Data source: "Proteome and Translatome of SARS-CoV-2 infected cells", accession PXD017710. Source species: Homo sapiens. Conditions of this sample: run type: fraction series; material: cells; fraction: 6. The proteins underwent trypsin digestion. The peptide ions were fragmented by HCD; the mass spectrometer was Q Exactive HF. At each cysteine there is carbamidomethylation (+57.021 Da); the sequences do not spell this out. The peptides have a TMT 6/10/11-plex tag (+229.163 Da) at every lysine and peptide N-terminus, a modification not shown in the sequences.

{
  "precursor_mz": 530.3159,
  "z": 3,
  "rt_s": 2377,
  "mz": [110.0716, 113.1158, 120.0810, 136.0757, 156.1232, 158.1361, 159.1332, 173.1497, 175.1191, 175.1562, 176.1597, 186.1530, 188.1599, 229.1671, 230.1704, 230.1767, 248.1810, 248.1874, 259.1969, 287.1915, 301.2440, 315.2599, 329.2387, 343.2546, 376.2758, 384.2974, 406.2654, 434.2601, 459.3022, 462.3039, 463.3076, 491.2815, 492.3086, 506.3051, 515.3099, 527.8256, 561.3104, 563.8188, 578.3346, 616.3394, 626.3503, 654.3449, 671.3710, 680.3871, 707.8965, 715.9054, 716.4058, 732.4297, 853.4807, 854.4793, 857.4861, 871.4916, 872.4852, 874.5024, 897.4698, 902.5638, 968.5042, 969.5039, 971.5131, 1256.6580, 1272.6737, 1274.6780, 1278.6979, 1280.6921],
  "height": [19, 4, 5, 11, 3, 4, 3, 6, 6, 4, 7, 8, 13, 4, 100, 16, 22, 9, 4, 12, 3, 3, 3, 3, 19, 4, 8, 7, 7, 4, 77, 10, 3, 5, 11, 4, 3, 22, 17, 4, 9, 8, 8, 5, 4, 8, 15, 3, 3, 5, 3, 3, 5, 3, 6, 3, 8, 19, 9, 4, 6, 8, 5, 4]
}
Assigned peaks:
- 376.28: y1 +K
- 463.31: y2 +S
- 578.33: y3 +N[+0.9840]
- 287.19: b1 +G
- 434.26: b2 +F
- 491.28: b3 +G
- 654.34: b4 +Y
- 506.31: b5 2+ +K
- 563.82: b6 2+ +N[+0.9840]
- 561.31: y3-NH3
- 259.20: a1
- 406.27: a2
- 626.35: a4
- 120.08: imm. F
- 136.08: imm. Y
- 230.17: cleaved tag
Proposed peptide: GFGYKN[+0.9840]SK
Posterior probability: 99%
Elemental formula: C65[13C]12H120N13[15N]3O19 | Calculated mass: 1587.9229 Da | Precursor error: +1.8 ppm | Share of listed intensity explained: 50% | Protein match: Peptidyl-prolyl cis-trans isomerase B (PPIB, P23284) | Position in protein: 85-92 | Taxon: Homo sapiens